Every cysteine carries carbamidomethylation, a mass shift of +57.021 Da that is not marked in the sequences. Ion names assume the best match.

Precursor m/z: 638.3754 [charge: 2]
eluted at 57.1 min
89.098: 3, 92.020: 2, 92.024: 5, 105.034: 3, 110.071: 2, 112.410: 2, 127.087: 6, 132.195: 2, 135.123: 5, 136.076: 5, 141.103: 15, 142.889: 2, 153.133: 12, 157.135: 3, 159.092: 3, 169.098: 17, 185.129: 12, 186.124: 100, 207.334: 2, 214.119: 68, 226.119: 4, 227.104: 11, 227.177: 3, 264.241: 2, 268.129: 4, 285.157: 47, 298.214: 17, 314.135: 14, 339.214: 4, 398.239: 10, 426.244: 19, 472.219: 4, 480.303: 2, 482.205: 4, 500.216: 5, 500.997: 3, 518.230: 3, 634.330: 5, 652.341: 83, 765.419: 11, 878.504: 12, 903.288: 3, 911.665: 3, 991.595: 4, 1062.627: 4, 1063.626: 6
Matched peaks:
y_1+	153.133
y_2+	339.214
y_3+	426.244
y_5+	652.341
y_6+	765.419
y_7+	878.504
y_8+	991.595
y_9+	1062.627
b_2+	214.119
b_3+	285.157
b_4+	398.239
y_1-H2O+	135.123
y_5-H2O+	634.330
b_3-NH3+	268.129
a_2+	186.124
int(AI-CO)	157.135
int(AI)	185.129
int(PE)	227.104
int(IL)	227.177
int(AIL)	298.214
int(PES)	314.135
int(PESW)	500.216
W immonium	159.092
Top hit: NVAILIPESWK(+6) (very high, 99%)
PTMs: a heavy SILAC label on K11; Theoretical neutral mass: 1274.7330 Da; Precursor error: +2.5 ppm; Intensity explained: 82%; Bonds covered: 8 of 10; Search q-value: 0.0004; Taxon: Mus musculus; Measured neutral mass: 1274.736 Da

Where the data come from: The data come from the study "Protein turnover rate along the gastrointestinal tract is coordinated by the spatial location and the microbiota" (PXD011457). The biological source of the sample is Mus musculus. The study measures protein turnover and expression of intestinal epithelial cell proteins in mice by in vivo stable isotope labelling over time. Five intestinal segments are compared, and germ-free mice are compared with conventionally raised mice. Digestion enzyme: trypsin. Spectra were acquired by HCD fragmentation.